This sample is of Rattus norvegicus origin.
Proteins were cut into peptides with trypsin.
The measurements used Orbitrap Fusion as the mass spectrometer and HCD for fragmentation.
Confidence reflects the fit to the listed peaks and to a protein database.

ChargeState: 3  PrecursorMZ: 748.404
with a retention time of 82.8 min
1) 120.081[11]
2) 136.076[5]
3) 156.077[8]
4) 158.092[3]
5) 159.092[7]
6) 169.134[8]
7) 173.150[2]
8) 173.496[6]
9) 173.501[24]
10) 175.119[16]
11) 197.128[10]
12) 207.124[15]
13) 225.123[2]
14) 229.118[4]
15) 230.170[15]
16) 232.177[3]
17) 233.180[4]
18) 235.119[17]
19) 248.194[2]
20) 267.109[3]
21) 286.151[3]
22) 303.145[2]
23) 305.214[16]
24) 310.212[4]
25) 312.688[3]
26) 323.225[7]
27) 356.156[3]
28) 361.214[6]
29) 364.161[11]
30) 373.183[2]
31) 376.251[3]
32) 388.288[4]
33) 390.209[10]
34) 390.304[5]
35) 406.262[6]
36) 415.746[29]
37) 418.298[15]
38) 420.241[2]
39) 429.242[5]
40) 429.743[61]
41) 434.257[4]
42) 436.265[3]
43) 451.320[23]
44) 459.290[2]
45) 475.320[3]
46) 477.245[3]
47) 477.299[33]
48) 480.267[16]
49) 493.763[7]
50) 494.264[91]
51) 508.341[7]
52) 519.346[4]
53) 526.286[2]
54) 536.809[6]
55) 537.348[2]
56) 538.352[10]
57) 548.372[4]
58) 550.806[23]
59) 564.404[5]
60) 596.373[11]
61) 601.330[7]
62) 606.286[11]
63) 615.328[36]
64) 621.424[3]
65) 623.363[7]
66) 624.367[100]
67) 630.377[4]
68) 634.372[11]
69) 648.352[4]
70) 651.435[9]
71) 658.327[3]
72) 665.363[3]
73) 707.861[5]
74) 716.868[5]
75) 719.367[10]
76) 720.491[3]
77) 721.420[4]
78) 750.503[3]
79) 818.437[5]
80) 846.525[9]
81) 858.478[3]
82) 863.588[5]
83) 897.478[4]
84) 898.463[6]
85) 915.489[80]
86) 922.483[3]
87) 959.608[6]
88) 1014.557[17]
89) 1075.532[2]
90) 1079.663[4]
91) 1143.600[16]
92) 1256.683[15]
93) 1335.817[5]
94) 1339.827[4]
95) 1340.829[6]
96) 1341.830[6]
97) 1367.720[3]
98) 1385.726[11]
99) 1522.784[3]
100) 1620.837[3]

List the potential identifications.
(+304.21)-TAFPHELEVPVLSESQR
Estimated probability: 0.99

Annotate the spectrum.
120.081 (immonium F) | 158.092 (y1-NH3) | 169.134 (internal VP-CO) | 175.119 (y1) | 197.128 (internal VP) | 207.124 (internal PH-CO) | 229.118 (internal EV) | 235.119 (internal PH) | 267.109 (internal HE) | 286.151 (y2-NH3) | 305.214 (intact tag) | 310.212 (internal PVL) | 364.161 (internal PHE) | 373.183 (y3-NH3) | 390.209 (y3) | 406.262 (b1) | 429.743 (b5++) | 459.290 (b2-H2O) | 477.245 (internal PHEL) | 477.299 (b2) | 494.264 (b6++) | 526.286 (internal PVLSE) | 550.806 (b7++) | 596.373 (a3) | 606.286 (y5) | 615.328 (b8++) | 624.367 (b3) | 719.367 (y6) | 721.420 (b4) | 818.437 (y7) | 858.478 (b5) | 897.478 (y8-H2O) | 898.463 (y8-NH3) | 915.489 (y8) | 1014.557 (y9) | 1143.600 (y10) | 1256.683 (y11) | 1367.720 (y12-H2O) | 1385.726 (y12) | 1522.784 (y13)

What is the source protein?
Peroxisomal ATPase PEX6 (Pex6, P54777), residues 585 to 601.